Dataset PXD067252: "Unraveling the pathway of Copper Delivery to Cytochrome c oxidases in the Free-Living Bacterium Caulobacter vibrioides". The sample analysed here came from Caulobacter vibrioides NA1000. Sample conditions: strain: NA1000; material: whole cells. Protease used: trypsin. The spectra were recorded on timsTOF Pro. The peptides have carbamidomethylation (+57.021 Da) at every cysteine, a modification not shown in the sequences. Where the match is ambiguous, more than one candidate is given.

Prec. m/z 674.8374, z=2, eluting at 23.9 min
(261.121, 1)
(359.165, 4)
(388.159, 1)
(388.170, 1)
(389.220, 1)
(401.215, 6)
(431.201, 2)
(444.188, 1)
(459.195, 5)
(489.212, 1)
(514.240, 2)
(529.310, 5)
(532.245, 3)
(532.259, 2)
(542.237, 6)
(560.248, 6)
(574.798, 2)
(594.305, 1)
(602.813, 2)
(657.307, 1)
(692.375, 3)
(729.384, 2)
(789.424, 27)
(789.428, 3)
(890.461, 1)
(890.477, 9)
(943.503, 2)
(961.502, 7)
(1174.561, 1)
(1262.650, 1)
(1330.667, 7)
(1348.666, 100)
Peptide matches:
1. SGGWATPYKPER (prob. 0.99)
Mods: none; Calculated monoisotopic mass: 1347.6571 Da; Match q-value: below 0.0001; Protein match: DNA-directed RNA polymerase subunit beta (rpoB, B8GZW7); Precursor neutral mass: 1347.660 Da
Peaks accounted for: 388.159 is b4; 389.220 is internal-PYK; 401.215 is y3; 459.195 is b5; 529.310 is y4; 542.237 is b6-H2O; 560.248 is b6; 594.305 is y10-NH3++; 602.813 is y10++; 657.307 is b7; 692.375 is y5; 789.424 is y6; 890.477 is y7; 943.503 is y8-H2O; 961.502 is y8; 1174.561 is b11; 1348.666 is p